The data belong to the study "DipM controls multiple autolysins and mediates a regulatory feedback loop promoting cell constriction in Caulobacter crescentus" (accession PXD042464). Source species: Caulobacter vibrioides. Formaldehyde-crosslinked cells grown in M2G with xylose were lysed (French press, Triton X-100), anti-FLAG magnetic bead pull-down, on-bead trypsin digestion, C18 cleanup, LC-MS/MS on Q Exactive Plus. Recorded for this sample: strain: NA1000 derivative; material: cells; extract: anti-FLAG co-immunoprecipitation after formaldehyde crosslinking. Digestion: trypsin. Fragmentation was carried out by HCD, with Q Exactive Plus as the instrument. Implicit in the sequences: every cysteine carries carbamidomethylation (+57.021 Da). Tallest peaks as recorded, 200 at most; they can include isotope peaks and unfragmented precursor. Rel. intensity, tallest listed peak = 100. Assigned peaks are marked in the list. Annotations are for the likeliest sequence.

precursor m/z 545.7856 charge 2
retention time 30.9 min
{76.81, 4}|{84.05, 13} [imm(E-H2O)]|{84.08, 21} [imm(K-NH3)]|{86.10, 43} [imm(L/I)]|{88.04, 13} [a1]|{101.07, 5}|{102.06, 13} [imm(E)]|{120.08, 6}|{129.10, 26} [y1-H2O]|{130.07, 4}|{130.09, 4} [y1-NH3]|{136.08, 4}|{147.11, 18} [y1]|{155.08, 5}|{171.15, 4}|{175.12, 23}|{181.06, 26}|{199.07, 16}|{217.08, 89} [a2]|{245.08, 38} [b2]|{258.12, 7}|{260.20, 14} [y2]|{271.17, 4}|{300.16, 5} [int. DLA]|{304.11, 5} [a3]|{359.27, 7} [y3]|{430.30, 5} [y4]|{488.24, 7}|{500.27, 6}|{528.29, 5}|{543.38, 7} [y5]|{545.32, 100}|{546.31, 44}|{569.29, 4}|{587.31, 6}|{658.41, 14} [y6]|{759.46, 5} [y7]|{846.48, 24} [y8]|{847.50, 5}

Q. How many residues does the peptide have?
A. 10 residues.

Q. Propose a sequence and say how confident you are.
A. DESTDLAVIK
Match confidence: 0.99

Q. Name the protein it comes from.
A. DegP/HtrA-family serine protease (CCNA_02846, A0A0H3CA51), residues 172 to 181.

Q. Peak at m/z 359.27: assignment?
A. m/z 359.27 is assigned as y3, that is, the last 3 residues (VIK), charge 1+.

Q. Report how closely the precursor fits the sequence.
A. Computed m/z 545.7850, giving +1.2 ppm error.